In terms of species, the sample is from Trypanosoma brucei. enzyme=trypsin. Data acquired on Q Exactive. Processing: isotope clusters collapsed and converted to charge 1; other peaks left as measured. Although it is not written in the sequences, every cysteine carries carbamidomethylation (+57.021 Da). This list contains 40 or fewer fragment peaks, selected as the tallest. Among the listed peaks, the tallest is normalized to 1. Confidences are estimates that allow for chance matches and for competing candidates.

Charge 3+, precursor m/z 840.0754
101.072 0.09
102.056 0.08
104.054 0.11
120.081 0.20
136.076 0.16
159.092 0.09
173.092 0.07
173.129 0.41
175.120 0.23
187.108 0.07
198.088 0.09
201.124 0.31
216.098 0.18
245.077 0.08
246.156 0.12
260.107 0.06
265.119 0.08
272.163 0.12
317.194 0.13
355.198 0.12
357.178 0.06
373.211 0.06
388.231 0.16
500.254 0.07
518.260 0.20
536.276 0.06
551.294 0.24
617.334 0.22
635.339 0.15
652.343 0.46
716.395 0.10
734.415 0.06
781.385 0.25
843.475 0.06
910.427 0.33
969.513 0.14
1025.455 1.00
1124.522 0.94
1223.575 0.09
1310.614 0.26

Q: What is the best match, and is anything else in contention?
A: SLATYVVSQMQSVVDEQ(deam)TYAAAR
Probability: 0.99

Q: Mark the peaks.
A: 101.07 (Imm-Q), 102.06 (Imm-E), 104.05 (Imm-M), 136.08 (Imm-Y), 173.09 (internal AT), 173.13 (a2+), 175.12 (y1+), 187.11 (internal VS), 198.09 (internal SQ-H2O), 201.12 (b2+), 216.10 (internal SQ), 245.08 (internal DE), 246.16 (y2+), 260.11 (internal QM), 265.12 (internal TY), 272.16 (b3+), 317.19 (y3+), 355.20 (b4-H2O+), 373.21 (b4+), 388.23 (y4+), 518.26 (b5-H2O+), 536.28 (b5+), 551.29 (y5+), 617.33 (b6-H2O+), 635.34 (b6+), 652.34 (y6+), 716.40 (b7-H2O+), 734.42 (b7+), 781.39 (y7+), 910.43 (y8+), 1025.46 (y9+), 1124.52 (y10+), 1310.61 (y12+)

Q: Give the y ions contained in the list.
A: y1, y2, y3, y4, y5, y6, y7, y8, y9, y10 and y12.